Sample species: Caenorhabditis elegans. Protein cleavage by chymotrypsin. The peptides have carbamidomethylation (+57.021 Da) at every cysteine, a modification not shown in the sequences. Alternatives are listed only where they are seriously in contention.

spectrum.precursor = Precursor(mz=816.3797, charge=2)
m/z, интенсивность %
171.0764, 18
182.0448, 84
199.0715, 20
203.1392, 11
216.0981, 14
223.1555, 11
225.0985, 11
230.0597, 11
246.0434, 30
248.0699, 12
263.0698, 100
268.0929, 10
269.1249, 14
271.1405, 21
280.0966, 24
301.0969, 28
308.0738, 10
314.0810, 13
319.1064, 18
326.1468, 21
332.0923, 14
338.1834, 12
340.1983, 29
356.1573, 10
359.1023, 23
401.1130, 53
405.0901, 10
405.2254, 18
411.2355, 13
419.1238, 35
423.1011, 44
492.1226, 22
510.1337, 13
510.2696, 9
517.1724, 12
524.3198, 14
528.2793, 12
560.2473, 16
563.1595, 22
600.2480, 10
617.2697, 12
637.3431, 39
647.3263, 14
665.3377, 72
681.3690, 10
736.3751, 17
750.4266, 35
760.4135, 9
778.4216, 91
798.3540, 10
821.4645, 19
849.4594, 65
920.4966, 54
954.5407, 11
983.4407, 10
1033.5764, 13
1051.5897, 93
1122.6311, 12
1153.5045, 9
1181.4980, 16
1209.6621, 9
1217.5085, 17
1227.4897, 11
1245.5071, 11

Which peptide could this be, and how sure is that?
DM(ox)CSAPGGKTSHIAAL
Posterior probability: 99%

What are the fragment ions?
199.0715,b2-CH4SO
203.1392,y2
263.0698,b2
301.0969,internal CSA-H2O
319.1064,internal CSA
326.1468,internal TSH
338.1834,internal SHI
340.1983,internal PGGK
359.1023,b3-CH4SO
405.0901,b3-H2O
423.1011,b3
492.1226,b4-H2O
510.1337,b4
517.1724,b5-CH4SO
524.3198,y5
528.2793,internal PGGKTS
563.1595,b5-H2O
954.5407,y10
1033.5764,y11-H2O
1051.5897,y11
1122.6311,y12
1181.4980,b12-CH4SO
1209.6621,y13
1217.5085,a12
1227.4897,b12-H2O
1245.5071,b12

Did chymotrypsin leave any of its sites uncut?
No missed cleavages.

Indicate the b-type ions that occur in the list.
b2, b3, b4 and b12.

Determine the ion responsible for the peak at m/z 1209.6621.
m/z 1209.6621: y13, the last 13 residues (SAPGGKTSHIAAL), charge 1+.

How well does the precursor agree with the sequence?
Compared with the calculated m/z (816.3794), the error amounts to +0.3 ppm.